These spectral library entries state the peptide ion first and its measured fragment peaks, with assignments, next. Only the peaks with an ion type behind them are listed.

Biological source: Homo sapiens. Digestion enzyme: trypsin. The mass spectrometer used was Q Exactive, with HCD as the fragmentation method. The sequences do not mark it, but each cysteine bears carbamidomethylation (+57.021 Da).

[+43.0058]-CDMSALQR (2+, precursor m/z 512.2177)
112.086 | 0.036 = imm(R-NH3)
133.043 | 0.686 = imm(C(cam))
157.133 | 0.109 = internal AL-CO
158.092 | 0.065 = y1-NH3
159.076 | 0.052 = internal SA
175.118 | 0.397 = y1
176.048 | 0.560 = a1
185.128 | 0.095 = internal AL
204.043 | 0.627 = b1
219.079 | 0.055 = internal MS
242.149 | 0.052 = internal LQ
247.074 | 0.036 = internal DM
286.150 | 0.120 = y2-NH3
303.176 | 0.162 = y2
319.069 | 0.411 = b2
399.238 | 0.039 = y3-NH3
416.259 | 0.199 = y3
450.109 | 0.055 = b3
487.297 | 0.321 = y4
556.319 | 0.034 = y5-H2O
557.299 | 0.039 = y5-NH3
574.328 | 0.783 = y5
590.166 | 0.045 = b5-H2O
705.368 | 0.396 = y6
802.388 | 0.045 = y7-H2O
803.375 | 0.036 = y7-NH3
820.395 | 1.000 = y7
Conf.: 0.90

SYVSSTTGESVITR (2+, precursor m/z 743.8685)
112.087 | 0.092 = imm(R-NH3)
136.075 | 0.469 = imm(Y)
158.092 | 0.089 = y1-NH3
175.118 | 0.360 = y1
223.107 | 1.000 = a2
251.102 | 0.624 = b2
276.167 | 0.090 = y2
350.169 | 0.223 = b3
437.201 | 0.104 = b4
575.356 | 0.138 = y5
618.820 | 0.127 = y12²⁺
704.395 | 0.100 = y6
761.413 | 0.298 = y7
862.458 | 0.263 = y8
963.508 | 0.224 = y9
1050.541 | 0.261 = y10
1137.569 | 0.633 = y11
1236.635 | 0.114 = y12
Conf.: 0.99